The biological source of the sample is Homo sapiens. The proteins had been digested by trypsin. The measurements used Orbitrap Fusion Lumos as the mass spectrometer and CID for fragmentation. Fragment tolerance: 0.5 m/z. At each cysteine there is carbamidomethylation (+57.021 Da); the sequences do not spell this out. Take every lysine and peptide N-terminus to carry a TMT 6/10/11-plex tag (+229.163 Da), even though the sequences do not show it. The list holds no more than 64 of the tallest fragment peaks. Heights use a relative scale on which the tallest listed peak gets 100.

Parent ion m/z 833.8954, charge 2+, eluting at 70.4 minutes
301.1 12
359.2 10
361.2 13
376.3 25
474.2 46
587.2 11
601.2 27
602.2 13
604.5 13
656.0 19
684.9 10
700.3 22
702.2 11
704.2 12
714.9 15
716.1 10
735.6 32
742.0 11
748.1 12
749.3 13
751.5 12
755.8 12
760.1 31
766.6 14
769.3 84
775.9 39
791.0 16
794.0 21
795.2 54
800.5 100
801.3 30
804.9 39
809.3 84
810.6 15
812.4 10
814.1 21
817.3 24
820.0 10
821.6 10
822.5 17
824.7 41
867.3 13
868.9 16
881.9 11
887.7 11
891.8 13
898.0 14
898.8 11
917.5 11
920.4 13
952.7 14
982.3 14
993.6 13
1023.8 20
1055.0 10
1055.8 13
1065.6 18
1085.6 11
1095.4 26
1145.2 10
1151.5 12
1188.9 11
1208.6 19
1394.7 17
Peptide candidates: {"EDLLS(+79.97)PVQDADR": "99%"}
Precursor error: -3.1 ppm; Matched intensity: 31%; Bond coverage: 7 of 11; Taxon: Homo sapiens; Neutral mass: 1665.776 Da
Peaks accounted for:
359.2	b_1
361.2	y_3
474.2	b_2
587.2	b_3
604.5	y_5
700.3	b_4
769.3	b_5-H3PO4
800.5	y_7
801.3	y_7 M+1
824.7	precursor-H2O 2+
867.3	b_5
1208.6	b_9-H3PO4
1394.7	b_11-H3PO4